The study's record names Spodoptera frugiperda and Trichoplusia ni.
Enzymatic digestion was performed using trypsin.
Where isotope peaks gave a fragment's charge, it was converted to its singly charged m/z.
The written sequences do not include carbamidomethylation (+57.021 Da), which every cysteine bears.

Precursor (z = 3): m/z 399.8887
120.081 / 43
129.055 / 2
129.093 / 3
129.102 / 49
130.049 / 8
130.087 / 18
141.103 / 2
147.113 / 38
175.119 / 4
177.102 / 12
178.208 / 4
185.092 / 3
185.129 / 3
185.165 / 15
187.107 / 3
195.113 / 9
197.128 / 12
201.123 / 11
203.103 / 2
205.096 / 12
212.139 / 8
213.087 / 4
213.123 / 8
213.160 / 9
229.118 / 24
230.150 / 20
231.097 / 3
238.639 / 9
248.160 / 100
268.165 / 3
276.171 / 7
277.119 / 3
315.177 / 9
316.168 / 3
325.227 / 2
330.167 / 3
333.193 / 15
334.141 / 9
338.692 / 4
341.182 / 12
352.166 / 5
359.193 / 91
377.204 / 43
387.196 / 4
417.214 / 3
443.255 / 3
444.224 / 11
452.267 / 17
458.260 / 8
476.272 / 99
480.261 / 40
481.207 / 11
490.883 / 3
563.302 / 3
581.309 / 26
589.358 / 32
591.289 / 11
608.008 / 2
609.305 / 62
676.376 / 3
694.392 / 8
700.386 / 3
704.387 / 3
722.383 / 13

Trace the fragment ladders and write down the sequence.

Precursor neutral mass is 1196.644 Da (m/z 399.8887, charge state 3+).

The y ions, taken from the C-terminus, build up from water plus a proton (19.018):
y1 147.113: +128.095 = K
y2 248.160: +101.047 = T
y3 377.204: +129.044 = E
y4 476.272: +99.068 = V
y5 589.358: +113.086 = L/I
The whole peptide (MH+) lies 608.29 above the last y ion, matching a gap (residues unknown)

b ions in order from the N-terminus, measured from a proton (1.007):
b2 276.171: +275.164 = a mass that would fit F + K
b3 333.193: +57.022 = G
b4 480.261: +147.068 = F
b5 609.305: +129.044 = E
b6 722.383: +113.078 = L/I

These singly charged ions give only part of the sequence: [gap 275.164]GFELVETK. L stands for leucine or isoleucine, which have the same mass.

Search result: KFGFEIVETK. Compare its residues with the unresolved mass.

Gap 275.164 -> KF (275.163)
Its calculated mass is 1196.644 Da, and the precursor gives 1196.644.

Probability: 99%
Peak identities:
* 147.113 = y1
* 248.160 = y2
* 377.204 = y3
* 476.272 = y4
* 238.639 = y4++
* 589.358 = y5
* 276.171 = b2
* 333.193 = b3
* 480.261 = b4
* 609.305 = b5
* 722.383 = b6
* 129.102 = y1-H2O
* 130.087 = y1-NH3
* 230.150 = y2-H2O
* 359.193 = y3-H2O
* 458.260 = y4-H2O
* 700.386 = y6-H2O
* 316.168 = b3-NH3
* 591.289 = b5-H2O
* 452.267 = a4
* 581.309 = a5
* 694.392 = a6
* 177.102 = int FG-CO
* 185.165 = int IV-CO
* 201.123 = int VE-CO
* 203.103 = int ET-CO
* 205.096 = int FG
* 213.087 = int ET-H2O
* 213.160 = int IV
* 229.118 = int VE
* 231.097 = int ET
* 277.119 = int FE
* 330.167 = int VET
* 334.141 = int GFE
* 352.166 = int FGF
* 481.207 = int FGFE
* 120.081 = immonium F